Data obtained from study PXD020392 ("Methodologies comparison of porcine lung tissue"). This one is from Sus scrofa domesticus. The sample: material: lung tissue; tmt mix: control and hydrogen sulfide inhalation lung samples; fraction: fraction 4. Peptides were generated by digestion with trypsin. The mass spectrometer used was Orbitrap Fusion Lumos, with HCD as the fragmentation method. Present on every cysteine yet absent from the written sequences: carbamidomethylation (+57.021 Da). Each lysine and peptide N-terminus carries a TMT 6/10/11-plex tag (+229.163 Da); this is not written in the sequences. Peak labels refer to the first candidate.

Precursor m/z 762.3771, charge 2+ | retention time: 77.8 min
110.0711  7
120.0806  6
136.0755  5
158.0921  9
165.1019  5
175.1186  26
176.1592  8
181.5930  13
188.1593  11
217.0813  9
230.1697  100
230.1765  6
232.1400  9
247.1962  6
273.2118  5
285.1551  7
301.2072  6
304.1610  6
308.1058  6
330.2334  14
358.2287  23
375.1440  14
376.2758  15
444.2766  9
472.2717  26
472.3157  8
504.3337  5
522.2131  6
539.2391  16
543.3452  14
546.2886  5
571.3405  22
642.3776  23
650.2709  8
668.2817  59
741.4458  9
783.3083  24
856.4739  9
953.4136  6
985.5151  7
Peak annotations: tag ion = 230.1697, y5 = 668.2817, b2 = 472.2717, y1 = 175.1186, y6 = 783.3083, b1 = 358.2287, b4 = 642.3776, b3 = 571.3405, y4 = 539.2391, a3 = 543.3452, y3-NH3 = 375.1440, a1 = 330.2334, b5 = 741.4458, y1-NH3 = 158.0921, b6 = 856.4739, y2 = 232.1400, a2 = 444.2766, y5-H2O = 650.2709, b7 = 985.5151, internal NVA = 285.1551, y8 = 953.4136, y4-NH3 = 522.2131, internal FC = 308.1058, F immonium = 120.0806
Best candidate: QNVAVN[Deamidated]EFCGR (very strong, 99%)
Molecular formula: C61[13C]4H103N18[15N]O21S
Calculated monoisotopic mass: 1522.7401 Da
Mass error: -0.3 ppm
Share of listed intensity explained: 79%
Bonds covered: 9 of 10
Neutral mass: 1522.740 Da
Order not shown by the fragments: F8-C9